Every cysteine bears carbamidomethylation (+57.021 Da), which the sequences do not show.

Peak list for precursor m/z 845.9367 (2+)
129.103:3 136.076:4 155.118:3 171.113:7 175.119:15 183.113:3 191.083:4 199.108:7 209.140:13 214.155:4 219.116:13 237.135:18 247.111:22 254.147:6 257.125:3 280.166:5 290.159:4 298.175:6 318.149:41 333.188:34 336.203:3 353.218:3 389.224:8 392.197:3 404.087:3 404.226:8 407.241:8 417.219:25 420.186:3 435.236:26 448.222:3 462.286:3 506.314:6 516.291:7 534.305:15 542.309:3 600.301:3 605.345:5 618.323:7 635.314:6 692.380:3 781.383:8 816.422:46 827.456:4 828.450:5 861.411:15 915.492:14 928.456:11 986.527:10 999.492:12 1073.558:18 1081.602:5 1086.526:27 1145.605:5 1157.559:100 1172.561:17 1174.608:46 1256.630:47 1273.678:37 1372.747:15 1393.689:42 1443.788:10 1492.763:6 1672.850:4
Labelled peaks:
y(1) +R 175.119
y(3) +GT 333.188
y(4) +D 448.222
y(6) +GL 618.323
y(7) +Y 781.383
y(8) +F 928.456
y(9) +A 999.492
y(10) +S 1086.526
y(11) +A 1157.559
y(12) +V 1256.630
y(13) +H 1393.689
y(14) +V 1492.763
b(2) +TP 199.108
b(3) +V 298.175
b(4) +H 435.236
b(5) +V 534.305
b(6) +A 605.345
b(7) +S 692.380
b(3)-H2O 280.166
b(5)-H2O 516.291
a(2) 171.113
a(4) 407.241
a(5) 506.314
int. VH-CO 209.140
int. VH 237.135
int. VHV 336.203
imm(Y) 136.076
Leading candidate: TPVHVASAFYGLDGTR
Chance of being right: 0.90
PTMs: none
Elemental formula: C76H115N21O23
Calculated monoisotopic mass: 1689.8475 Da
Precursor mass error: +6.7 ppm
Bond coverage: 12 of 15
Taxon: Streptomyces rimosus
Precursor neutral mass: 1689.859 Da
Residues whose order the peaks leave open: T1-P2, G11-L12, G14-T15

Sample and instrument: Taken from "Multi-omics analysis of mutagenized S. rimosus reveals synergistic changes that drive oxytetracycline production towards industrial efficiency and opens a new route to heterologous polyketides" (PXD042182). The sample was obtained from Streptomyces rimosus subsp. rimosus. Recorded for this sample: material: cells. Cleavage enzyme: trypsin. Measurements were performed with Q Exactive HF as the instrument. Multiply charged fragments may be listed at their singly charged m/z, since the data were charge-deconvoluted.